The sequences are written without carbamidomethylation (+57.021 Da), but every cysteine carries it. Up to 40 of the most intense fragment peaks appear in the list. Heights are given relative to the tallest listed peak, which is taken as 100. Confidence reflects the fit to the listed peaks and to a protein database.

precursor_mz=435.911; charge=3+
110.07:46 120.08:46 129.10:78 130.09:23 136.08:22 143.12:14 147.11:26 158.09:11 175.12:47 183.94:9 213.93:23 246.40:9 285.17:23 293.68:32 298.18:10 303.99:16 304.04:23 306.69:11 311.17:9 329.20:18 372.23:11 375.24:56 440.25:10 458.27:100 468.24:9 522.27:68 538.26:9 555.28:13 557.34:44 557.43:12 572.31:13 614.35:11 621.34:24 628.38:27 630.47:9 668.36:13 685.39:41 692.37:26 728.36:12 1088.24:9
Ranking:
1. KKDEIAVM[Oxidation]SLR (high)
Modified residues: oxidation on M8
Molecular formula: C55H100N16O18S
Matched intensity: 56%
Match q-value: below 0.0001
From protein: 4-hydroxy-tetrahydrodipicolinate reductase (dapB, A0AAI8MNQ4)
Location: 187-197
Protein's organism: Helicobacter cinaedi
Precursor neutral mass: 1304.711 Da
Residues whose order the peaks leave open: E4-I5, S9-L10
Peak assignments: {"129.10": "b2++", "158.09": "y1-NH3", "175.12": "y1", "311.17": "y5++", "372.23": "b3", "375.24": "y3", "458.27": "y4-CH4SO", "522.27": "y4", "557.34": "y5-CH4SO", "614.35": "b5", "621.34": "y5", "628.38": "y6-CH4SO", "668.36": "b6-NH3", "685.39": "b6", "692.37": "y6"}

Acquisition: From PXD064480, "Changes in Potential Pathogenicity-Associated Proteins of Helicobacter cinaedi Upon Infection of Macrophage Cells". Organism of origin: Helicobacter cinaedi CCUG 18818 = ATCC BAA-847. The sample: strain: ATCC BAA-847. For digestion, trypsin was used. Mass spectrometer used: Q Exactive HF.